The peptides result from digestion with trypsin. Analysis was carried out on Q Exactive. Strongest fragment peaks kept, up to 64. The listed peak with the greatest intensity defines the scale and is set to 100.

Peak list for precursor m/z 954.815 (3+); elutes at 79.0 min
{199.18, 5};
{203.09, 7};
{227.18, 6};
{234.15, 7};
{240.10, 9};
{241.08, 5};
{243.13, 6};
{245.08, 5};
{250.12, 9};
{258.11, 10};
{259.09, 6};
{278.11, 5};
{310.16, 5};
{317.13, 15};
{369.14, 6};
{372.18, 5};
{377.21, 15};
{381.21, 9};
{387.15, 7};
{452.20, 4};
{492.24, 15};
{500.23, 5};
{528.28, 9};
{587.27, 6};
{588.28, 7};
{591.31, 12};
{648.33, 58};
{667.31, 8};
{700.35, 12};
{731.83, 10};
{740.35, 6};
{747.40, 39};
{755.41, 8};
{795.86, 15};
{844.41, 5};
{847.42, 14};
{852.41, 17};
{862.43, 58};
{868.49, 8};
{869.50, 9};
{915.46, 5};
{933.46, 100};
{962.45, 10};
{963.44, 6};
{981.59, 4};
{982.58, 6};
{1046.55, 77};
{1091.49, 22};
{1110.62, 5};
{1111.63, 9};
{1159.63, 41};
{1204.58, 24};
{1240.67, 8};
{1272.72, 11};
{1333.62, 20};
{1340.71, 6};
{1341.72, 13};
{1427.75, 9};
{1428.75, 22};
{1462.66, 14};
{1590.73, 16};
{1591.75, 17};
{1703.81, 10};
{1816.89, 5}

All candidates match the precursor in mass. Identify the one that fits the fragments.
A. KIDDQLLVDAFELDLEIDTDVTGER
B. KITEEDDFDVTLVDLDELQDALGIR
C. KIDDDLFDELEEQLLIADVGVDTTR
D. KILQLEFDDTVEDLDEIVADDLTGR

C
b and y ions that find a matching peak: 1 for A, 0 for B, 25 for C and 0 for D.

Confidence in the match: 0.99
Ions assigned:
199.18 → LL-CO internal
227.18 → LL internal
240.10 → EQ-H2O internal
241.08 → EE-H2O internal
243.13 → EL internal
245.08 → DE internal
258.11 → EQ internal
259.09 → EE internal
369.14 → EEQ-H2O internal
372.18 → ELE internal
377.21 → y(3)
387.15 → EEQ internal
492.24 → y(4)
500.23 → LEEQ internal
587.27 → b(5)
591.31 → y(5)
648.33 → y(6)
667.31 → b(11)^2
700.35 → b(6)
731.83 → b(12)^2
747.40 → y(7)
795.86 → b(13)^2
844.41 → y(8)-H2O
847.42 → b(7)
852.41 → b(14)^2
862.43 → y(8)
915.46 → y(9)-H2O
933.46 → y(9)
962.45 → b(8)
963.44 → b(8) iso1
1046.55 → y(10)
1091.49 → b(9)
1159.63 → y(11)
1204.58 → b(10)
1272.72 → y(12)
1333.62 → b(11)
1462.66 → b(12)
1590.73 → b(13)
1591.75 → b(13) iso1
1703.81 → b(14)
1816.89 → b(15)
Probable co-eluting peptide: AMNYSTEEILNLFFSK, charge 2, m/z 953.97; its peaks: b(2) 203.09, y(2) 234.15, b(3) 317.13, y(3) 381.21, y(4) 528.28, y(6) 755.41, y(7) 868.49, y(8) 981.59, y(9) 1110.62, y(11) 1340.71, y(12) 1427.75